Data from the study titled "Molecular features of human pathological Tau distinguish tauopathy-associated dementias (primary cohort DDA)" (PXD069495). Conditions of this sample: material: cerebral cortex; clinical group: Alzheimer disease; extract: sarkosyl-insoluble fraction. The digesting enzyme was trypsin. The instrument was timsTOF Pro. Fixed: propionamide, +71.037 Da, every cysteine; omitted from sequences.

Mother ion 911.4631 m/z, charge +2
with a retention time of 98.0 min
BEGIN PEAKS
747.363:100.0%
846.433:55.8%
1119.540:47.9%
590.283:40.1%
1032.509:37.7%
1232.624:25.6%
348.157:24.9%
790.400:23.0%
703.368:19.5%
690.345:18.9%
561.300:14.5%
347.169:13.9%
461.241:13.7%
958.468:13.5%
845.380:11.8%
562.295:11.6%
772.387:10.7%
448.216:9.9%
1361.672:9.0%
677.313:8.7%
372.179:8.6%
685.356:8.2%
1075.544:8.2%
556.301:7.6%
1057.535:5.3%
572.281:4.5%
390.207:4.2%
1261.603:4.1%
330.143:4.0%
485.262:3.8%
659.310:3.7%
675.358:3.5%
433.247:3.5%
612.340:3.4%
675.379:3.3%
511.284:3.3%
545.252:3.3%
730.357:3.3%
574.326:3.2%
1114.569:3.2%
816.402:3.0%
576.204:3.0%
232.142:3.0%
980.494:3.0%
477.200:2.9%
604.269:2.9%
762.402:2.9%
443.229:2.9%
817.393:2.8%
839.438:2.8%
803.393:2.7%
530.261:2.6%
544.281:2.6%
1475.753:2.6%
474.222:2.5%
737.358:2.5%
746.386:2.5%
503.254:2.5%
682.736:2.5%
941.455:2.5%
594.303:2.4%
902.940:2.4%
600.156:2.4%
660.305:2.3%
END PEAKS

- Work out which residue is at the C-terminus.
  Arginine, R.

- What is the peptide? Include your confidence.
  AFELELSWVGELTN[Deamidated]GR, very high

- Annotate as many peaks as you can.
  232.142 y2+, 330.143 b3-H2O+, 347.169 y3+, 348.157 b3+, 372.179 int(ELE), 433.247 a4+, 443.229 b4-H2O+, 448.216 y4+, 461.241 b4+, 485.262 int(ELEL), 544.281 y5-NH3+, 561.300 y5+, 572.281 b5-H2O+, 590.283 b5+, 685.356 b6-H2O+, 690.345 y6+, 703.368 b6+, 747.363 y7+, 762.402 a7+, 772.387 b7-H2O+, 790.400 b7+, 846.433 y8+, 902.940 prec-NH3++, 958.468 b8-H2O+, 1032.509 y9+, 1057.535 b9-H2O+, 1075.544 b9+, 1114.569 b10-H2O+, 1119.540 y10+, 1232.624 y11+, 1261.603 b11+, 1361.672 y12+, 1475.753 b13+

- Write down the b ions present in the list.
  b3, b4, b5, b6, b7, b9, b11 and b13.

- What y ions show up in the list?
  y2, y3, y4, y5, y6, y7, y8, y9, y10, y11 and y12.

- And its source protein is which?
  Proteasome subunit alpha type-3 (PSMA3, P25788), residues 209 to 224.

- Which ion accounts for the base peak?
  That's y7+ at m/z 747.363, in other words the last 7 residues (GELTNGR), charge 1+.